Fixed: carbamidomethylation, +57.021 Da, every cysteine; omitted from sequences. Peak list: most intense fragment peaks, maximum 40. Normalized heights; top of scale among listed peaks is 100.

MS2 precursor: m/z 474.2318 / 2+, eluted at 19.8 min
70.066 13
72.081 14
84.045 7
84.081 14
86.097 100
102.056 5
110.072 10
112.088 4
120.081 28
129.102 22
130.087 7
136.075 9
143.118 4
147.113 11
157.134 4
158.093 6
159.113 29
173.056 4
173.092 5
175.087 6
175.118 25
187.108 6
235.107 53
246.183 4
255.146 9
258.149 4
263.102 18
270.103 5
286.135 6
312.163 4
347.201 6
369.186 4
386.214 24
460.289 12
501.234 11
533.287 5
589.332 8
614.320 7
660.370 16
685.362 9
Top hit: DFALDGGPR
Confidence: 0.99
Modifications: none
Elemental formula: C41H62N12O14
Error: -1.9 ppm
Matched intensity: 57%
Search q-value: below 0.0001
Protein match: Retinal guanylyl cyclase 1 (Gucy2e, P52785)
Residues: 90-98
Precursor neutral mass: 946.449 Da
Residues whose order the peaks leave open: D1-F2, L4-D5, G6-P8
Marked peaks: 70.066 (P immonium), 86.097 (L/I immonium), 112.088 (R-NH3 immonium), 120.081 (F immonium), 158.093 (y1-NH3), 173.056 (DG internal), 175.118 (y1), 235.107 (a2), 255.146 (y2-NH3), 263.102 (b2), 312.163 (y3-NH3), 369.186 (y4-NH3), 386.214 (y4), 614.320 (y6), 685.362 (y7)

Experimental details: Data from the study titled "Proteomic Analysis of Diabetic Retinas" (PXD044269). The specimen is from Mus musculus. Recorded for this sample: strain: C57BL/6J; material: retina; extract: global proteome (no glycan enrichment). The digesting enzyme was trypsin. Instrument used: LTQ Orbitrap Velos. Fragmentation used: HCD.